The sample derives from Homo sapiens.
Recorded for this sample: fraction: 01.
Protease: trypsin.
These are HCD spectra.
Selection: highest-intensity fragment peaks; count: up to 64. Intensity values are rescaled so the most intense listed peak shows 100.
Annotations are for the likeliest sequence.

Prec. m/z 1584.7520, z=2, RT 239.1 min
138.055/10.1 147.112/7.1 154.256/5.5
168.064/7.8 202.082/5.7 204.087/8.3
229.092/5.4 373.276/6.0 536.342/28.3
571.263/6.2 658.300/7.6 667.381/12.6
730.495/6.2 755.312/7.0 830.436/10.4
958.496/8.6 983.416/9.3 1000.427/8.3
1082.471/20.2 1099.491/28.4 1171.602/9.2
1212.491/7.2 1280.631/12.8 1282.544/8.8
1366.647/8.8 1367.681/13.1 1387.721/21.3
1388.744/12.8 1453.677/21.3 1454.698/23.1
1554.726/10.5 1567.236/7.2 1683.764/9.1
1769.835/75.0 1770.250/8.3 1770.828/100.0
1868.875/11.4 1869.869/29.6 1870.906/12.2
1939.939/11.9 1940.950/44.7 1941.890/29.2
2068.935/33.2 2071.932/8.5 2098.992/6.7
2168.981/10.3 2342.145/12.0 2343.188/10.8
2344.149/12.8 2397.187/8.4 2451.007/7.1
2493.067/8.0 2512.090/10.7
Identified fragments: 147.112 -> y1 | 202.082 -> b2 | 373.276 -> y3 | 536.342 -> y4 | 658.300 -> b6 | 667.381 -> y5 | 755.312 -> b7-17 | 830.436 -> y6 | 958.496 -> y7 | 983.416 -> b9-17 | 1000.427 -> b9 | 1082.471 -> b10-17 | 1099.491 -> b10 | 1282.544 -> b12-17 | 1366.647 -> y11 | 1453.677 -> y12 | 1554.726 -> y13 | 1769.835 -> y15 | 1770.828 -> y15 M+1 | 1868.875 -> y16 | 1869.869 -> y16 M+1 | 1939.939 -> y17 | 1940.950 -> y17 M+1 | 2068.935 -> y18
What it could be: {"NSVDELNNNVEAVSQTSSSSFQYMYLLK as its M+1 isotope": "90%"}
Theoretical neutral mass: 3166.4765 Da | Protein's organism: Homo sapiens | Residues whose order the peaks leave open: N1-S2, V3-L6, S14-Q15, S18-F21